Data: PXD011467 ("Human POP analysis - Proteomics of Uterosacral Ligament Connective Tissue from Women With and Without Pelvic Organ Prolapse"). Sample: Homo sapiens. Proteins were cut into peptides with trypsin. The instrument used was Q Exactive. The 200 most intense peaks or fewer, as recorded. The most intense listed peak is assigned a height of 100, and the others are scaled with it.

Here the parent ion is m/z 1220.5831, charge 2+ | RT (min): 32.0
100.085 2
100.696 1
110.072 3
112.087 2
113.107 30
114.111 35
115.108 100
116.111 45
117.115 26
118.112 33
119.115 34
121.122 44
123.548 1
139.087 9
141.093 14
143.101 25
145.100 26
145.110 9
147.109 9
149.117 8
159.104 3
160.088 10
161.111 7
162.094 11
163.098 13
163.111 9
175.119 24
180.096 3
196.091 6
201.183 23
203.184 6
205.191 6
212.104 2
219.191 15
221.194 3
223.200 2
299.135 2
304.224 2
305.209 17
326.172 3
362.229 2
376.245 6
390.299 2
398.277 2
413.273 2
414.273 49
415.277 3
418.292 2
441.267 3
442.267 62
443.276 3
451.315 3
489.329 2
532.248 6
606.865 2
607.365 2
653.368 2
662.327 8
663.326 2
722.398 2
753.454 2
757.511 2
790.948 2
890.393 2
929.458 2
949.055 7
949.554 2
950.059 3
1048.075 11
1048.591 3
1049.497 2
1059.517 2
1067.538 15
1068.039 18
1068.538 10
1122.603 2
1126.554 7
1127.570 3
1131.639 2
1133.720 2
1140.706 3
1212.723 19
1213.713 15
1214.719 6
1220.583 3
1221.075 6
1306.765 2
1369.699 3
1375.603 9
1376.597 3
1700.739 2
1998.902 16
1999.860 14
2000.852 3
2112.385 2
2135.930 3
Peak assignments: y1 +R (175.12) | y4 +NQD (532.25) | y7 +TQE (890.39) | y11 (1375.60) | y17 (1998.90) | b1 +[+304.2054]-H (442.27) | b3 +PN (653.37) | b9^2 (662.33) | b4-18 (722.40) | a1 (414.27) | parent^2 (1220.58) | internal PNS (299.14) | internal PLD (326.17) | immonium H (110.07) | immonium R-17 (112.09) | tag reporter (113.11) | tag reporter (114.11) | tag reporter (115.11) | tag reporter (116.11) | tag reporter (117.12) | tag reporter (118.11) | tag reporter (119.12) | tag reporter (121.12) | a1 iso1 (415.28) | parent^2 iso1 (1221.08) | y11 iso1 (1376.60)
Matches:
1. [+304.2054]-HPNSPLDEENLTQENQDR | probable
Modifications: an iTRAQ 8-plex tag on the N-terminus
Formula: C93[13C]7H158N31[15N]O39
Monoisotopic mass: 2439.1569 Da
Precursor mass error: -2.2 ppm
Bonds covered: 7 of 17
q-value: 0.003
Protein's organism: Homo sapiens
Neutral mass: 2439.152 Da
Specificity: one end was not made by the enzyme